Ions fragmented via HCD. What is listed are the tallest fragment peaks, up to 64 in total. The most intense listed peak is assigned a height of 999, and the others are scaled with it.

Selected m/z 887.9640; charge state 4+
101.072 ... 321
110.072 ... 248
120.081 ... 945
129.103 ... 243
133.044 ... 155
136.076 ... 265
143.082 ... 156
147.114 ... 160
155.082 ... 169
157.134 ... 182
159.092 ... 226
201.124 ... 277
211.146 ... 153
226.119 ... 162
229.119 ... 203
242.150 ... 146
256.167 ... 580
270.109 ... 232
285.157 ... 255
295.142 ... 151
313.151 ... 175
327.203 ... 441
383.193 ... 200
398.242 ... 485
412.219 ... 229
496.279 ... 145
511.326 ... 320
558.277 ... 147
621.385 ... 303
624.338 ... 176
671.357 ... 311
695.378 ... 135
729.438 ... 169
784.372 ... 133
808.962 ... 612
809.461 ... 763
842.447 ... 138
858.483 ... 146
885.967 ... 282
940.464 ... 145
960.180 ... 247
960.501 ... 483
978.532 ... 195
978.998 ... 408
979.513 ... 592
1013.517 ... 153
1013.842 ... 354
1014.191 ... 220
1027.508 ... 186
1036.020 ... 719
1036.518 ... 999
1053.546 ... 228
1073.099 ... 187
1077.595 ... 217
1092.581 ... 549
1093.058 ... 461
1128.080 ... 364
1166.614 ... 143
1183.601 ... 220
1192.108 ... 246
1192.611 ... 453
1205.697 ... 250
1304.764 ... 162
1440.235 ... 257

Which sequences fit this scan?
AALAALC(cam)PGDLIQAINGESTELMTHLEAQNRIK [confident, 99%]

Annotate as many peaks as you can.
y18^2+ iso1 1036.518
y18^2+ 1036.020
b3 256.167
b5 398.242
y21^2+ iso1 1192.611
b4 327.203
y17^2+ 978.998
y20^2+ 1128.080
y27^3+ iso1 1013.842
immonium Q 101.072
b6 511.326
b7 671.357
y15^2+ 885.967
internal ING 285.157
immonium H 110.072
y21^2+ 1192.108
y1-18 129.103
internal PGD 270.109
b11 1053.546
y21-17^2+ 1183.601
internal PGDL 383.193
y18-17^2+ 1027.508
internal PGDLIQ 624.338
y6 729.438
y1 147.114
b2 143.082
immonium C(cam) 133.044
y27^3+ 1013.517
y7 858.483
internal PGDLI 496.279
b10 940.464
y14^2+ 842.447

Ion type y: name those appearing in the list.
y1, y6, y7, y14, y15, y17, y18, y20, y21 and y27.

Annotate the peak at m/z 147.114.
m/z 147.114 is identified as y1, representing the last residue (K), charge 1+.

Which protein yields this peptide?
PDZ and LIM domain protein 4 (PDLIM4, P50479), residues 38 to 70.